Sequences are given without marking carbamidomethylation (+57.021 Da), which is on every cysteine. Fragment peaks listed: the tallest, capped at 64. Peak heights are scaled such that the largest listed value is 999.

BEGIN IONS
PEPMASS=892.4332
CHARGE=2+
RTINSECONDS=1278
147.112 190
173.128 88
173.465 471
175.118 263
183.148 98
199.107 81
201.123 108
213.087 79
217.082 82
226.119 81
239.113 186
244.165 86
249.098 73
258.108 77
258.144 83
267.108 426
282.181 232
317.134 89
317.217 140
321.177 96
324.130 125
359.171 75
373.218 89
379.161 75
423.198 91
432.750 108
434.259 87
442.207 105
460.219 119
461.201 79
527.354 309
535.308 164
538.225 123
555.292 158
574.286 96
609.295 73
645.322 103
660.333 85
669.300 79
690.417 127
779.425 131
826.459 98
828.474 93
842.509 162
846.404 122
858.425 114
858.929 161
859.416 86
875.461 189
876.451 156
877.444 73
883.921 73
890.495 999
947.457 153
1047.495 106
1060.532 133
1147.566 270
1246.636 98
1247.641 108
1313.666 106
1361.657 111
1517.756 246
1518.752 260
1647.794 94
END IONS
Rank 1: HEGVDVSITGNSTNPTR
Certainty: confident, 99%
Calculated mass: 1782.8497 Da; Precursor error: +1.2 ppm; Bond coverage: 10 of 16; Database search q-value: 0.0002; Observed mass: 1782.852 Da; Residues whose order the peaks leave open: H1-E2, G10-N14, P15-T16
Peak identities: 267.11 = b2; 1147.57 = y11; 175.12 = y1; 1518.75 = y15 M+1; 1517.76 = y15; 239.11 = a2; 947.46 = y9; 1060.53 = y10; 324.13 = b3; 538.23 = b5; 846.40 = y8; 1361.66 = y13; 1247.64 = y12 M+1; 1246.64 = y12; 574.29 = y11++; 423.20 = b4; 373.22 = y3; 883.92 = prec-NH3++; 249.10 = b2-H2O

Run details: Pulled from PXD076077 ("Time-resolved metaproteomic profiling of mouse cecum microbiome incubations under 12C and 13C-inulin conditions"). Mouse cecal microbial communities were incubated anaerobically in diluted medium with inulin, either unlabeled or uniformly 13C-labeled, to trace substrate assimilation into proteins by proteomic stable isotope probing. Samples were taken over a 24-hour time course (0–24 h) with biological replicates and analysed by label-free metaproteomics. Proteins were cut into peptides with trypsin. For these measurements the instrument was Orbitrap Fusion and fragmentation was done by HCD.